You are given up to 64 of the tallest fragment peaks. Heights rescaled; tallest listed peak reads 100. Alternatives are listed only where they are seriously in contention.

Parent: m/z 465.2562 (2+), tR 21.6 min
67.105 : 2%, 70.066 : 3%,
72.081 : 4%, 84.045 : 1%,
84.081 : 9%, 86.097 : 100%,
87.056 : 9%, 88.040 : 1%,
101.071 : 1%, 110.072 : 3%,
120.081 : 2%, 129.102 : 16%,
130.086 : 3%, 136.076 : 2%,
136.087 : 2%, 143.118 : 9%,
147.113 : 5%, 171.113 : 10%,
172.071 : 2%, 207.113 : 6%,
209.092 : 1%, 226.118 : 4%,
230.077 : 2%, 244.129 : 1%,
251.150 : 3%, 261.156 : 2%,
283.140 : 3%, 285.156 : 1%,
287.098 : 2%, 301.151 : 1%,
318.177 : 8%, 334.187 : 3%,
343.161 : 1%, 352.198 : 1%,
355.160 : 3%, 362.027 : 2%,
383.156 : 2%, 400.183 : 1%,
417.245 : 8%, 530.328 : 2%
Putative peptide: LGNDIVGNK, probability 0.99
PTMs: none | Elemental formula: C39H68N12O14 | Bond coverage: 7 of 8 | Taxon: Priestia megaterium | Precursor neutral mass: 928.498 Da | Order not shown by the fragments: L1-G2
Annotation: 72.081 is imm V | 84.081 is imm K-NH3 | 86.097 is imm L/I | 87.056 is imm N | 88.040 is imm D | 129.102 is y1-H2O | 130.086 is y1-NH3 | 143.118 is a2 | 147.113 is y1 | 171.113 is b2 | 172.071 is int GN | 230.077 is int ND | 244.129 is y2-NH3 | 261.156 is y2 | 285.156 is b3 | 287.098 is int GND | 301.151 is y3-NH3 | 318.177 is y3 | 343.161 is int NDI | 383.156 is b4-NH3 | 400.183 is b4 | 417.245 is y4 | 530.328 is y5

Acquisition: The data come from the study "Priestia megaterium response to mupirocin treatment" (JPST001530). Source species: Priestia megaterium NBRC 15308 = ATCC 14581. The sample: strain: NBRC 15308 (ATCC 14581). The digestion used trypsin. MS instrument: Q Exactive.